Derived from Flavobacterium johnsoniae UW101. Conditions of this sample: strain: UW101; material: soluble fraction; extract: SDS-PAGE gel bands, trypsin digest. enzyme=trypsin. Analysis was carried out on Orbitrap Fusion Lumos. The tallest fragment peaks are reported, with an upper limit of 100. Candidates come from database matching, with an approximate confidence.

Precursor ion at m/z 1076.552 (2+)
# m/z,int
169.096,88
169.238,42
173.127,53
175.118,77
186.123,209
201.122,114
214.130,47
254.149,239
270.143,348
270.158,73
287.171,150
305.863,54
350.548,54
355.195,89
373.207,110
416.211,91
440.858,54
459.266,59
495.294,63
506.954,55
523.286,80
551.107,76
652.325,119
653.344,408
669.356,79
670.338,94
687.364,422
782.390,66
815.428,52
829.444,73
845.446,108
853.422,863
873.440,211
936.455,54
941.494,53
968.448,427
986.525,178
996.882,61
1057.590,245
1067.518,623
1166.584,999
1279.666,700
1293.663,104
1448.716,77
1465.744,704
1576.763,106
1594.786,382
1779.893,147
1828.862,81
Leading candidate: ATVTK[+57.0215]EWIVVDAEGHNLGR
Probability correct: 90%
Formula: C94H150N28O30 | Calculated mass: 2151.1073 Da | Share of listed intensity explained: 79% | Bonds covered: 12 of 18 | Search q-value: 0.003 | Protein match: Large ribosomal subunit protein uL13 (rplM, A5FJH1) | Location: 14-32 | Species: Flavobacterium johnsoniae | Measured neutral mass: 2151.089 Da
Assigned peaks: 173.127 [int(TV-CO)]; 175.118 [y_1]; 201.122 [int(TV)]; 214.130 [y_2-H2O]; 254.149 [b_3-H2O]; 287.171 [int(TK[+57.0215])]; 355.195 [b_4-H2O]; 373.207 [b_4]; 416.211 [int(TK[+57.0215]E)]; 459.266 [y_4]; 653.344 [y_6]; 669.356 [b_6-H2O]; 670.338 [b_6-NH3]; 687.364 [b_6]; 782.390 [y_7]; 845.446 [a_7]; 853.422 [y_8]; 873.440 [b_7]; 968.448 [y_9]; 986.525 [b_8]; 1067.518 [y_10]; 1166.584 [y_11]; 1279.666 [y_12]; 1448.716 [y_13-NH3]; 1465.744 [y_13]; 1576.763 [y_14-H2O]; 1594.786 [y_14]; 1779.893 [y_15]